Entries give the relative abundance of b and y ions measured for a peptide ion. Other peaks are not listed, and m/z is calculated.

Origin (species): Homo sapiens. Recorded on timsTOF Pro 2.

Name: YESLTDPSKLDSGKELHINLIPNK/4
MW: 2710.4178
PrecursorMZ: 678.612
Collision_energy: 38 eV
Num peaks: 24
261.156 26 y2
293.113 31 b2
358.208 37 y3
380.145 100 b3
474.785 36 y8++
511.245 33 b9++
531.327 28 y9++
584.377 15 y5
594.277 37 b5
595.848 32 y10++
698.420 32 y6
709.304 21 b6
761.375 20 b14++
789.436 43 y14++
811.504 18 y7
845.978 25 y15++
893.389 13 b8
910.025 26 y16++
948.562 48 y8
953.541 27 y17++
1002.068 32 y18++
1059.581 8 y19++
1061.647 22 y9
1166.647 28 y21++

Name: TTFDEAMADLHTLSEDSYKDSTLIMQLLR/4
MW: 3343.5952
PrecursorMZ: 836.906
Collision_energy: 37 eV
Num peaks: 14
203.103 100 b2
594.241 44 b5
660.386 29 y5
667.290 75 b12++
773.470 35 y6
784.429 74 y13++
796.318 14 b7
886.554 5 y7
1006.522 52 y17++
1074.634 17 y9
1182.117 5 y20++
1317.756 15 y11
1472.665 5 b26++
1571.757 5 y27++

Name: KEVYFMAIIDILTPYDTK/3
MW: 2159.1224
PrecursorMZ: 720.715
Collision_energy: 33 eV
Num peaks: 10
623.304 73 y5
667.345 100 b5
724.351 61 y6
837.435 28 y7
869.423 49 b7
950.519 61 y8
982.507 60 b8
1065.546 43 y9
1095.591 39 b9
1210.618 94 b10

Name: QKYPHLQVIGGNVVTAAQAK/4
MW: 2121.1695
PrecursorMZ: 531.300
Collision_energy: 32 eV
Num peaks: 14
417.246 100 y4
448.243 47 b7++
488.283 44 y5
497.777 39 b8++
517.277 46 b4
589.330 62 y6
611.341 52 b11++
654.336 36 b5
668.362 41 b12++
688.399 25 y7
767.420 49 b6
994.547 4 b8
1221.674 21 b11
1335.717 25 b12

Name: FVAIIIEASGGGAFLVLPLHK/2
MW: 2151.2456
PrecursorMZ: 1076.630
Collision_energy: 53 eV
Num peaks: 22
318.181 72 b3
431.265 33 b4
494.309 100 y4
544.349 53 b5
607.393 39 y5
657.433 78 b6
706.461 29 y6
786.476 36 b7
819.545 37 y7
857.513 33 b8
944.545 36 b9
1001.567 23 b10
1037.651 28 y9
1094.672 20 y10
1115.609 57 b12
1151.693 17 y11
1208.715 22 y12
1295.747 58 y13
1366.784 18 y14
1446.799 49 b15
1495.827 34 y15
1608.911 20 y16

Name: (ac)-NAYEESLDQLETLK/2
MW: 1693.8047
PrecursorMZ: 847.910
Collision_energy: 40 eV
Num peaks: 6
490.287 31 y4
736.278 71 b6
849.362 100 b7
1092.448 51 b9
1304.658 29 y11
1334.575 65 b11

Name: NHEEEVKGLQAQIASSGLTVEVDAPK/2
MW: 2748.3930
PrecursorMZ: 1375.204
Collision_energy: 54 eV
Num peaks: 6
529.298 70 y5
639.237 100 b5
658.341 95 y6
866.400 53 b7
1235.601 56 b11
1386.747 63 y14

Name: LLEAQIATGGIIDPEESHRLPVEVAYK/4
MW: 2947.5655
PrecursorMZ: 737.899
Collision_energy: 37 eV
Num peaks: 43
227.175 4 b2
310.176 5 y2
356.218 7 b3
381.213 4 y3
403.226 5 y7++
427.255 14 b4
480.282 8 y4
537.819 4 y9++
555.314 36 b5
606.348 5 y10++
609.324 6 y5
649.864 4 y11++
668.398 28 b6
708.393 1 y6
714.386 9 y12++
739.435 13 b7
778.907 5 y13++
805.445 9 y7
827.433 100 y14++
840.483 6 b8
884.947 59 y15++
897.504 4 b9
918.529 6 y8
941.489 50 y16++
954.525 12 b10
998.031 10 y17++
1026.542 22 y18++
1055.052 27 y19++
1067.609 1 b11
1072.571 3 b20++
1074.631 3 y9
1105.576 21 y20++
1121.097 3 b21++
1141.095 13 y21++
1180.694 1 b12
1197.637 3 y22++
1211.690 4 y10
1261.666 2 y23++
1295.721 3 b13
1298.722 1 y11
1361.706 3 y25++
1556.807 1 y13
1653.859 1 y14

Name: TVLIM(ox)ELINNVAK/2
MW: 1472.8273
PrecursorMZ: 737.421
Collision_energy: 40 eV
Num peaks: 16
201.123 66 b2
314.207 75 b3
427.292 100 b4
431.261 55 y4
545.304 52 y5
574.327 45 b5
658.388 55 y6
703.370 40 b6
771.472 46 y7
816.454 39 b7
900.515 76 y8
1047.550 85 y9
1157.623 29 b10
1160.634 13 y10
1256.692 27 b11
1273.718 24 y11

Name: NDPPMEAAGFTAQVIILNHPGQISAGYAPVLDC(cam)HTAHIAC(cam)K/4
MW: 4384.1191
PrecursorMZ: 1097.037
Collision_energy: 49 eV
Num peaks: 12
327.130 84 b3
424.183 82 b4
469.237 100 y8++
628.324 80 y5
684.266 89 b6
699.361 66 y6
755.303 44 b7
826.340 72 b8
1030.430 20 b10
1097.498 92 y9
1183.573 96 y22++
1521.730 67 y13

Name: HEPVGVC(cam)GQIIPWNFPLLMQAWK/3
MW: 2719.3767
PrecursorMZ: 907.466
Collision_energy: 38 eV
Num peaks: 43
267.109 34 b2
364.162 40 b3
390.179 44 b7++
404.229 27 y3
418.690 21 b8++
463.230 14 b4
482.719 100 b9++
493.778 18 y8++
520.251 21 b5
532.288 25 y4
539.261 25 b10++
567.312 36 y9++
595.803 65 b11++
619.320 58 b6
624.334 33 y10++
644.329 48 b12++
663.328 27 y5
717.374 42 y11++
737.369 28 b13++
765.900 99 y12++
776.412 51 y6
779.350 42 b7
794.390 37 b14++
822.442 25 y13++
836.372 30 b8
867.925 35 b15++
889.496 25 y7
916.451 62 b16++
964.431 82 b9
971.524 28 y16++
986.549 81 y8
1051.539 44 y17++
1077.515 95 b10
1095.055 31 b19++
1133.618 21 y9
1190.599 60 b11
1194.603 15 b21++
1247.661 31 y10
1287.651 18 b12
1292.166 3 y22++
1433.740 23 y11
1530.793 11 y12
1643.877 18 y13

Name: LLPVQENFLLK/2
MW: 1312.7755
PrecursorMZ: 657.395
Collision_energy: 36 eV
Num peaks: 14
227.175 21 b2
260.197 20 y2
324.228 18 b3
373.281 16 y3
423.297 16 b4
520.349 10 y4
634.392 25 y5
763.435 45 y6
891.493 84 y7
941.509 13 b8
990.562 33 y8
1054.593 9 b9
1087.615 100 y9
1200.699 12 y10